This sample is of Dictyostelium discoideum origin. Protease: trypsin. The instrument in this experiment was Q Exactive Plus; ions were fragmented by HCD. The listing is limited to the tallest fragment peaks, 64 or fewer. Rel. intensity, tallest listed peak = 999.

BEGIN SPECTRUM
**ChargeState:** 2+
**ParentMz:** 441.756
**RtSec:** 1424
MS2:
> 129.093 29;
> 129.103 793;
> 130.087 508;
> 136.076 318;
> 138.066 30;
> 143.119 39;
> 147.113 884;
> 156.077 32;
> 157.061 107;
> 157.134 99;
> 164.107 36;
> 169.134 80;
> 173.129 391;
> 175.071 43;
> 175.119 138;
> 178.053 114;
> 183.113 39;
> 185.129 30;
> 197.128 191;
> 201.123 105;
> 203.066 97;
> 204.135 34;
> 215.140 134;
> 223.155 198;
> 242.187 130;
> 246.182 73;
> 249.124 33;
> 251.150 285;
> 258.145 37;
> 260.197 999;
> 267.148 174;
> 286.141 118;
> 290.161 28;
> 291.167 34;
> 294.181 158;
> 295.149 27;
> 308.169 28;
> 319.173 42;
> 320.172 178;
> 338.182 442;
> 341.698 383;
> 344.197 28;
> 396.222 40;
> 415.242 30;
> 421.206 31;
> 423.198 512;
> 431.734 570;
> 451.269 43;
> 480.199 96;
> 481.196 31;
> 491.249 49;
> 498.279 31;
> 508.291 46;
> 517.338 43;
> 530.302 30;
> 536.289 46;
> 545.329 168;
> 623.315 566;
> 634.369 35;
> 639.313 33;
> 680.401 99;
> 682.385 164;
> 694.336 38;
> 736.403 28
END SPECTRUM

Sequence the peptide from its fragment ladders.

Since the precursor at m/z 441.756 has charge 2+, its neutral mass is 881.497 Da.

y series, read from the C-terminus, beginning at water plus a proton (19.018):
y1 147.113: +128.095 = K
y2 260.197: +113.084 = L/I
y ion 545.329: +285.132 = a mass that would fit E + R, or V + W
y ion 682.385: +137.056 = H
Between the last y ion and the whole peptide (MH+): 200.12 = a mass that would fit L/I + S, or T + V

b series (read from the N-terminus; start 1.007, a proton):
b2 201.123: +200.116 = a mass that would fit L/I + S, or T + V
b3 338.182: +137.059 = H
b4 451.269: +113.087 = L/I
b5 508.291: +57.022 = G
b6 623.315: +115.024 = D
b7 736.403: +113.088 = L/I
Delta (MH+ - H2O - last b): 128.09 = K

That gives (200.116 Da)HLGDLK; these steps do not settle the rest. Mass does not tell L from I, so L stands for either.

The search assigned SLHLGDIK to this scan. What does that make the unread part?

SL accounts for the 200.116 gap (calc. 200.116).
The peptide's calculated mass is 881.497 Da.

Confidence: 99%
Ions assigned: y1-H2O 129.103; y1-NH3 130.087; y1 147.113; a2 173.129; b2-H2O 183.113; b2 201.123; int(LH-CO) 223.155; y2-H2O 242.187; int(LH) 251.150; y2 260.197; int(LGD) 286.141; b3-H2O 320.172; b3 338.182; y6²⁺ 341.698; int(HLGD) 423.198; b4 451.269; b5 508.291; y5 545.329; b6 623.315; y6 682.385; b7 736.403